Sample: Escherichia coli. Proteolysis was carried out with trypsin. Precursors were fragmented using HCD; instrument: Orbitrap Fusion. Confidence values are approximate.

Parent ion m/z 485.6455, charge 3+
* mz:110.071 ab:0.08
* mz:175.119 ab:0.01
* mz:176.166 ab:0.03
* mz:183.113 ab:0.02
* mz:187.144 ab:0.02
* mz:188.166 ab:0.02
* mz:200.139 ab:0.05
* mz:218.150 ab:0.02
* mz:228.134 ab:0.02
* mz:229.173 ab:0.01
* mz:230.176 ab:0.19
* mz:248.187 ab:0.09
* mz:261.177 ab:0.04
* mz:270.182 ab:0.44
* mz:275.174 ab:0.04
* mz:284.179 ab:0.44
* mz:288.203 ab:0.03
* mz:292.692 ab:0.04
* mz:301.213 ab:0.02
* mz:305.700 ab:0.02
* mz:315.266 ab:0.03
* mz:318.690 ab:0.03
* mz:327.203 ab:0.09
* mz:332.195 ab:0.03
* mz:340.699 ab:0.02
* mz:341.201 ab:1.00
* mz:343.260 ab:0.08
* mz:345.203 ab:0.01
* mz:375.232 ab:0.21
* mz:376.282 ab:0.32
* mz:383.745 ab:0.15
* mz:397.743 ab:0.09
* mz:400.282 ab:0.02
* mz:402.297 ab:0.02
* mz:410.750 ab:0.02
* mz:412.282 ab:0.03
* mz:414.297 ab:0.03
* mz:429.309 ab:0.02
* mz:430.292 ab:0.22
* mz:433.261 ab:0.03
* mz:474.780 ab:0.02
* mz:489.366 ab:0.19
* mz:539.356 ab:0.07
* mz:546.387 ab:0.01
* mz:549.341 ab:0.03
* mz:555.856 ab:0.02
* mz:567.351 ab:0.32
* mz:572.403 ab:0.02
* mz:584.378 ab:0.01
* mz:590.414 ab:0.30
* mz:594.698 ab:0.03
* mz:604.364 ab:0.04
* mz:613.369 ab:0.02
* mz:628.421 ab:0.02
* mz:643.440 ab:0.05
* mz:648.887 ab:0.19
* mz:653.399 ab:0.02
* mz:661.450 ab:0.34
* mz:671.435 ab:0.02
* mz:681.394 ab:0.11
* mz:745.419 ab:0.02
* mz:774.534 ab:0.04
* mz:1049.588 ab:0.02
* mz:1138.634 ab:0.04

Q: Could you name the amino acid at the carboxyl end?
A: Lysine, symbol K.

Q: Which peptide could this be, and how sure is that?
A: (+229.16)-LSHNIATLK(+229.16)
Estimated probability: 0.99

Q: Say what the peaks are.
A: 110.071: Imm-H, 275.174: b3-H2O(2+), 284.179: b3(2+), 315.266: a1, 332.195: b4-H2O(2+), 341.201: b4(2+), 343.260: b1, 376.282: y1, 397.743: b5(2+), 402.297: a2, 412.282: b2-H2O, 430.292: b2, 433.261: b6(2+), 474.780: b7-H2O(2+), 489.366: y2, 539.356: a3, 549.341: b3-H2O, 567.351: b3, 572.403: y3-H2O, 590.414: y3, 643.440: y4-H2O, 653.399: a4, 661.450: y4, 681.394: b4, 774.534: y5

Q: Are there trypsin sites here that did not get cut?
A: Missed sites: 0.

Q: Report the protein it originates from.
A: Iron-sulfur cluster carrier protein (mrp, P0AF08), residues 87 to 95.

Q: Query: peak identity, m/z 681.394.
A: What appears at m/z 681.394 is b4, namely the first 4 residues (LSHN), charge 1+.